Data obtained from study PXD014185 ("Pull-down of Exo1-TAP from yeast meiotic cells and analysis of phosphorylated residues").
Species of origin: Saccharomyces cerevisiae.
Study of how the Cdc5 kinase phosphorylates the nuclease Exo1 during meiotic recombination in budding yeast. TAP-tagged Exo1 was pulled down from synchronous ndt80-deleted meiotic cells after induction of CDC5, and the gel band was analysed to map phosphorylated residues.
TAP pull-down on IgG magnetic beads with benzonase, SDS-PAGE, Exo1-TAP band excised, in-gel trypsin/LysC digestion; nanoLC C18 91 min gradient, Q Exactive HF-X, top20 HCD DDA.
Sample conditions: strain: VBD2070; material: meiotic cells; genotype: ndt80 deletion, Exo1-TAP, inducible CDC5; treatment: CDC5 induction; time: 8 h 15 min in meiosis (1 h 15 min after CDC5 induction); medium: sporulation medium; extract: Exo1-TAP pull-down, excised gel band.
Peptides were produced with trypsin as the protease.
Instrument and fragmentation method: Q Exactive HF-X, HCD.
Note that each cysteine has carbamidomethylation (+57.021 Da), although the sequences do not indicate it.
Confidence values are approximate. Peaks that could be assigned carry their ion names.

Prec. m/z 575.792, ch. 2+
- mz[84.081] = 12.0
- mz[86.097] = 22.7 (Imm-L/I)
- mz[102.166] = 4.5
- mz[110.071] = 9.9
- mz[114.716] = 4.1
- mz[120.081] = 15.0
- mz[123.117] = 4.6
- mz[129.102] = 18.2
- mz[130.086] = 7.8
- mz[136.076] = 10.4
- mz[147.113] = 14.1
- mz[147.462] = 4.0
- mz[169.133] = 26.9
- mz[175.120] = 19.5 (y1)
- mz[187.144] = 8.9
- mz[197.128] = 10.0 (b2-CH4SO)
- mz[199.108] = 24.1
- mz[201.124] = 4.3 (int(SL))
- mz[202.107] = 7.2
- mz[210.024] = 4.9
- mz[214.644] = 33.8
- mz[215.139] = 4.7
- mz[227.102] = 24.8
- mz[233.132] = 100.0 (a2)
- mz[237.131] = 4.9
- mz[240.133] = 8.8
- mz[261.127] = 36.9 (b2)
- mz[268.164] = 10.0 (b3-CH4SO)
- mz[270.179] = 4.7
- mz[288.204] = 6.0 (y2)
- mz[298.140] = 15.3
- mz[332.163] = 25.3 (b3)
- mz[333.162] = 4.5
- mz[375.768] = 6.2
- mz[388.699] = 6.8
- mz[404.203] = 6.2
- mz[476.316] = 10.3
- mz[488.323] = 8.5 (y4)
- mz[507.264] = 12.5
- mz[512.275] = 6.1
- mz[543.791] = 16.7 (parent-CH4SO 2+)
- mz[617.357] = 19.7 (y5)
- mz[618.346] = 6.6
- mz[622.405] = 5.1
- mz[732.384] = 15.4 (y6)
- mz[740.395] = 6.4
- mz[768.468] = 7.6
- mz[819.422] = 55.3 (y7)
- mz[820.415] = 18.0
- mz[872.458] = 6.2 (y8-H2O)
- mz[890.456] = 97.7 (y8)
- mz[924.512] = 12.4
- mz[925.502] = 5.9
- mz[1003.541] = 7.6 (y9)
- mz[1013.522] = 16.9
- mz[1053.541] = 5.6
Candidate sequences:
- M[+15.9949]LASDESLLR - 0.99
Modifications: oxidation on M1; Monoisotopic mass: 1149.5700 Da; Explained intensity: 53%; Source protein: 26S proteasome regulatory subunit RPN2 (RPN2, P32565); Neutral mass: 1149.569 Da; Residues whose order the peaks leave open: S7-L8